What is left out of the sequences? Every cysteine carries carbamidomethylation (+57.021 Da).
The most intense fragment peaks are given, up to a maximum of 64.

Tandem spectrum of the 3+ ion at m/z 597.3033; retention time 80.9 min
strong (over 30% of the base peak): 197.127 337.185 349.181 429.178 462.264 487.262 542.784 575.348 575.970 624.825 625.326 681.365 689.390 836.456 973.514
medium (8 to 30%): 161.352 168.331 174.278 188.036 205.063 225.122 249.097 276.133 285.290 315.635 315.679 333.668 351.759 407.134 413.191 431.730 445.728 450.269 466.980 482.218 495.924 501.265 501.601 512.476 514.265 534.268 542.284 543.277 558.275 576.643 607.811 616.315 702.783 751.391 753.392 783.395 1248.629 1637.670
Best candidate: [Gln->pyro-Glu]-QIGM[Oxidation]IFQHFNLLSSR (99%)
Modified residues: cyclisation to pyroglutamate on the N-terminus and oxidation on M4
Calculated mass: 1788.8981 Da
Intensity explained: 66%
Backbone bonds with an ion: 9 of 14
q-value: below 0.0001
Residues whose order the peaks leave open: Q1-I2, G3-M4, F6-Q7, S13-R15
Peak annotations:
ion	m/z
y7	836.456
y6	689.390
y8	973.514
y8++	487.262
b4	429.178
y4	462.264
y5	575.348
y10++ isotope	625.326
y10++	624.825
y11++	681.365
y3	349.181
precursor-CH4SO+++	575.970
a2	197.127
b2	225.122
internal FQH	413.191
b7-CH4SO	753.392
y9-H2O++	542.284
internal GM[Oxidation]	205.063
y13++	783.395
y10-NH3++	616.315
y13-CH4SO++	751.391
internal FQ	276.133

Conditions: Proteolytic enzyme: trypsin. The spectra come from Orbitrap Fusion Lumos, and fragmentation was by HCD.